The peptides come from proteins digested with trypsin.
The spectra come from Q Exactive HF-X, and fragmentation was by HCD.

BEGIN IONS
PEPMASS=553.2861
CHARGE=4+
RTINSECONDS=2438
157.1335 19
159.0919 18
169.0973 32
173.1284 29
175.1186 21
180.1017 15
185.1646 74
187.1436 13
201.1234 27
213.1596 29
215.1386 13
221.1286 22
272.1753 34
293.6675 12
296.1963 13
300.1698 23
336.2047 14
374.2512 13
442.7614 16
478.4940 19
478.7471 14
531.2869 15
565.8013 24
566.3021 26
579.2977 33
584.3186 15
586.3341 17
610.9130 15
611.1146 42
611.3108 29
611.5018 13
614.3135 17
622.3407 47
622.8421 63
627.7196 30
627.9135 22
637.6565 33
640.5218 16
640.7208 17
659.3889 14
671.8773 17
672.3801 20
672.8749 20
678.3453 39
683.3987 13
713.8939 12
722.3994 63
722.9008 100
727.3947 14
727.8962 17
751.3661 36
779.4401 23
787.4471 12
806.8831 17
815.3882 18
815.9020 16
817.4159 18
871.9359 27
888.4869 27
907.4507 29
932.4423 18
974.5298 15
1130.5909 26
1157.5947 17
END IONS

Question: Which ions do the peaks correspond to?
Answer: 751.3661: y14++, 272.1753: a2, 579.2977: y11++, 637.6565: y18+++, 907.4507: y17++, 871.9359: y16++, 300.1698: b2, 175.1186: y1, 478.4940: y18++++, 817.4159: y8, 932.4423: y9, 159.0919: Imm-W, 815.3882: y15++, 586.3341: y5, 1157.5947: y11, 806.8831: y15-NH3++, 478.7471: y18++++ 13C, 374.2512: y3, 293.6675: y5++

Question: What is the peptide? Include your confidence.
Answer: IWPALQSQEPKDSGSPDKAR, almost certain